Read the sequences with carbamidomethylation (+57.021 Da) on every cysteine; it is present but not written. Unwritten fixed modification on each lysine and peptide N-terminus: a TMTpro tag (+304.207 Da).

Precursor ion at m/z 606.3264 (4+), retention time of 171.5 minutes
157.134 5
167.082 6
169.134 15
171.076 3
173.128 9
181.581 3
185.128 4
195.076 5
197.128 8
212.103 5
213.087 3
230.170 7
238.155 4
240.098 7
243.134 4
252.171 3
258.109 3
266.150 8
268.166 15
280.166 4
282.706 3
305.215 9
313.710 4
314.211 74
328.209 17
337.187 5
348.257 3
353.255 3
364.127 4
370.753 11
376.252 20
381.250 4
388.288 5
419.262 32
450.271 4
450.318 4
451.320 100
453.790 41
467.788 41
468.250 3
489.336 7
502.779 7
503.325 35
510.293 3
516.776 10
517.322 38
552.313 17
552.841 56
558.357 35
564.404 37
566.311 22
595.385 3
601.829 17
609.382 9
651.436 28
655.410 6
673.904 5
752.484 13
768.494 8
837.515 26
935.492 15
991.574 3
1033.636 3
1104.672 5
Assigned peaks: 451.32: y1 +K, 564.40: y2 +L, 282.71: y2++, 651.44: y3 +S, 752.48: y4 +T, 376.25: b1 +A, 489.34: b2 +L, 991.57: y6-H2O, 558.36: b3-H3PO4, 655.41: b4-H3PO4, 768.49: b5-H3PO4, 935.49: b6-H3PO4, 348.26: a1, 601.83: prec-H2O++++, 268.17: PVA internal, 364.13: S(+79.97)PV internal, 381.25: PVAI internal, 510.29: PVAIE internal, 305.22: cleaved tag
Interpretation: ALS(+79.97)PLS(+79.97)PVAIEQTSLK
Match confidence: 0.99
Molecular formula: C90[13C]14H180N20[15N]4O36P2
Mass error: -2.2 ppm
Matched intensity: 36%
Bonds covered: 6 of 15

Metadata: Organism: Homo sapiens. Sample details: material: cortical organoids. The protease here was trypsin. Precursors were fragmented using HCD; instrument: Orbitrap Fusion Lumos.